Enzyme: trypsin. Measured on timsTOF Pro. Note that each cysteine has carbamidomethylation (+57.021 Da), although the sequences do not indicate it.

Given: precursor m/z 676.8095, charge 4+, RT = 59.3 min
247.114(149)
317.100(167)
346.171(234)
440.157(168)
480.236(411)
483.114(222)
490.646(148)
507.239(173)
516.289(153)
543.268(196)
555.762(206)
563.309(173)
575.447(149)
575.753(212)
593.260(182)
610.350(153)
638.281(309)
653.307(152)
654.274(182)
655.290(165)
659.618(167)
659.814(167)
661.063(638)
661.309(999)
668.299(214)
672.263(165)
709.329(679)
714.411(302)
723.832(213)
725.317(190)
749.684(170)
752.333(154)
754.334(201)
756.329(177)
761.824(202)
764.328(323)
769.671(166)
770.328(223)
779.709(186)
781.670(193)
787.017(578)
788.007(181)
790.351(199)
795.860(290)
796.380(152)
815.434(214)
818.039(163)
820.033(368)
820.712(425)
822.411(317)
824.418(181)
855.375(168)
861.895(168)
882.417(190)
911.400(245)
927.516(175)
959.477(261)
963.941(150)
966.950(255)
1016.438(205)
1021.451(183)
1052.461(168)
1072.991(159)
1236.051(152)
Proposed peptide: M(+15.99)VVSQIDGHMSGQMVEHLMNSVMK, fair; MVVSQIDGHM(+15.99)SGQMVEHLMNSVMK, speculative
The site of the modification is ambiguous.
Peak labels (best match):
709.33 → y6
787.02 → y21^3
480.24 → y8^2
820.03 → y22^3
822.41 → y7
795.86 → y14^2
959.48 → y8
346.17 → y6-H2O^2
723.83 → y12^2
543.27 → b5-H2O
659.81 → y11^2
610.35 → b6-CH4SO
247.11 → b2